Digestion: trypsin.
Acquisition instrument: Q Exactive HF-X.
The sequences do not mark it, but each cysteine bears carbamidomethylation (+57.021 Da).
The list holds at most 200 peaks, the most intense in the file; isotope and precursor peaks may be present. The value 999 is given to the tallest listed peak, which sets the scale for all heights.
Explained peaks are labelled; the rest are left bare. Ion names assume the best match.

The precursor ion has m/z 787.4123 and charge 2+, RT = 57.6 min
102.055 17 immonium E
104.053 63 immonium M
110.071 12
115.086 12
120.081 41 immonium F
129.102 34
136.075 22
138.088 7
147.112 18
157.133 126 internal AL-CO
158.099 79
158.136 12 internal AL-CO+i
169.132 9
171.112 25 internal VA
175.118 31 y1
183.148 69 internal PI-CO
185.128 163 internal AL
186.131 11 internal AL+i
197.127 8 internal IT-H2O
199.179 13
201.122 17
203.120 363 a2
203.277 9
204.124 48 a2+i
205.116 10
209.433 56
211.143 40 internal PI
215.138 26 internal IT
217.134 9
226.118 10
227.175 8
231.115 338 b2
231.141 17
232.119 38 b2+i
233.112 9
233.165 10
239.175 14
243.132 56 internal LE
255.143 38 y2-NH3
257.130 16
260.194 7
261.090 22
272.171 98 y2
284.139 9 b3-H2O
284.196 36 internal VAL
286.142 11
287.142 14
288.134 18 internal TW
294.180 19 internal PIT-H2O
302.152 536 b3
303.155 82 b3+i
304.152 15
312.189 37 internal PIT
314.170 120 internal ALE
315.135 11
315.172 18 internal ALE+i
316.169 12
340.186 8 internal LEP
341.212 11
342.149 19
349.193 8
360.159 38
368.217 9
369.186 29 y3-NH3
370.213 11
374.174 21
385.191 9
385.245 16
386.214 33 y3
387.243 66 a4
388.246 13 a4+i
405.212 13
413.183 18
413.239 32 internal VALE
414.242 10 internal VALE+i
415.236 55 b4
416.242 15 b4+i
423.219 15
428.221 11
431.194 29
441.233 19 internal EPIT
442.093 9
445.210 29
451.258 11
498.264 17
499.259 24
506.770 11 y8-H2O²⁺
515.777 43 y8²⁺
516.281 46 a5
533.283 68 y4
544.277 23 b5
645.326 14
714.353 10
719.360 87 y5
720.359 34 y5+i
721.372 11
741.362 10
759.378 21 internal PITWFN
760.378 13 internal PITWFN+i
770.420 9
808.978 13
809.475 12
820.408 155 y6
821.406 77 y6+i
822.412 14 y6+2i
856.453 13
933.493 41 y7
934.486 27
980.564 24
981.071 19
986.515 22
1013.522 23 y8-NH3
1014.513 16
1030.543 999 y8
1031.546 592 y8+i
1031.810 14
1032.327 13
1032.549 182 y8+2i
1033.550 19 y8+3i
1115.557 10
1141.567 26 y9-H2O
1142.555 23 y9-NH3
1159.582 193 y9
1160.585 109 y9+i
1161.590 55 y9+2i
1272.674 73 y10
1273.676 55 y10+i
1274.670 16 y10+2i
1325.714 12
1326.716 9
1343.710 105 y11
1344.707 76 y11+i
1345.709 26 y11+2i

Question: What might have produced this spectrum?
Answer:
1. MVALEPITWFNPR (confident)

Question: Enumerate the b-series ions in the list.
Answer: b2, b3, b4 and b5.

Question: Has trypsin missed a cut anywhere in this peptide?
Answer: None present.

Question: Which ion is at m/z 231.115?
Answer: At m/z 231.115 the ion is b2, which denotes the first 2 residues (MV), charge 1+.